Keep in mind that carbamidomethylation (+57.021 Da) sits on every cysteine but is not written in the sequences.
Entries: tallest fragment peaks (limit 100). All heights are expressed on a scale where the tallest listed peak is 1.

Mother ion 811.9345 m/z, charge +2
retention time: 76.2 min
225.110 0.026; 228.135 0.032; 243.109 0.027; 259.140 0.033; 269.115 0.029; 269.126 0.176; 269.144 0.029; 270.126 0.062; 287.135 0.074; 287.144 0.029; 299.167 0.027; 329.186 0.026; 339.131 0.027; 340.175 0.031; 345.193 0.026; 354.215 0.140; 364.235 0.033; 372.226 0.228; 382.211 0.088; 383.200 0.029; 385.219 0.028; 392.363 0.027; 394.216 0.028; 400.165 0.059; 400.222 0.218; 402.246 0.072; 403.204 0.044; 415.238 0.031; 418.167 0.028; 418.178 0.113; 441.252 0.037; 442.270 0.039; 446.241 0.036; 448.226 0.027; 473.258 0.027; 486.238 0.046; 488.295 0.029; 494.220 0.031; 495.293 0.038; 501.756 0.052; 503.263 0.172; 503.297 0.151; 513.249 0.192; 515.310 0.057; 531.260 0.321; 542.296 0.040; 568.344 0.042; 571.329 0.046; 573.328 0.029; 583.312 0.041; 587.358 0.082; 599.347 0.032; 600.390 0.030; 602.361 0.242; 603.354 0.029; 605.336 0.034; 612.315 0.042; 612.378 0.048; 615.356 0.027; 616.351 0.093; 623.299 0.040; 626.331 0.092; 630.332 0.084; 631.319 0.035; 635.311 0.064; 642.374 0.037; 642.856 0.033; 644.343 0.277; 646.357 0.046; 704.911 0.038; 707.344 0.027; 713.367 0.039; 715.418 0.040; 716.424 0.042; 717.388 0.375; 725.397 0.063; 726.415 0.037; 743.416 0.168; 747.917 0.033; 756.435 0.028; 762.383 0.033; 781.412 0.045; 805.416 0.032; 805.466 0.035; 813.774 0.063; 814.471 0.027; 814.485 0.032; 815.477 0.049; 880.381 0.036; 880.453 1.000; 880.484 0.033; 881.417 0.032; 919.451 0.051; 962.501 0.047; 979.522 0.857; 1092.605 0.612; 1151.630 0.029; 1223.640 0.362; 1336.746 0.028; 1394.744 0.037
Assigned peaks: 402.246 y3+, 503.297 y4+, 602.361 y5+, 717.388 y6+, 880.453 y7+, 979.522 y8+, 1092.605 y9+, 1223.640 y10+, 1336.746 y11+, 287.135 b4+, 400.222 b5+, 531.260 b6+, 644.343 b7+, 743.416 b8+, 385.219 y3-NH3+, 962.501 y8-NH3+, 269.126 b4-H2O+, 382.211 b5-H2O+, 513.249 b6-H2O+, 626.331 b7-H2O+, 725.397 b8-H2O+, 259.140 a4+, 372.226 a5+, 503.263 a6+, 616.351 a7+, 715.418 a8+, 228.135 int QV, 403.204 int TGIM, 415.238 int GIML
Candidate: GATGIMLVYDVTQVR (99%)
PTMs: none | Chemical formula: C71H119N19O22S | Monoisotopic mass: 1621.8498 Da | Intensity explained: 68% | Bonds covered: 9 of 14 | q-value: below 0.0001 | Order not fixed by the main ion series: G1-G4, Q13-R15

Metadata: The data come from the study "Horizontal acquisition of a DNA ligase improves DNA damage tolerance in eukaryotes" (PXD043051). Material from Adineta vaga was analysed. Protease: trypsin. Instrument of acquisition: timsTOF Pro.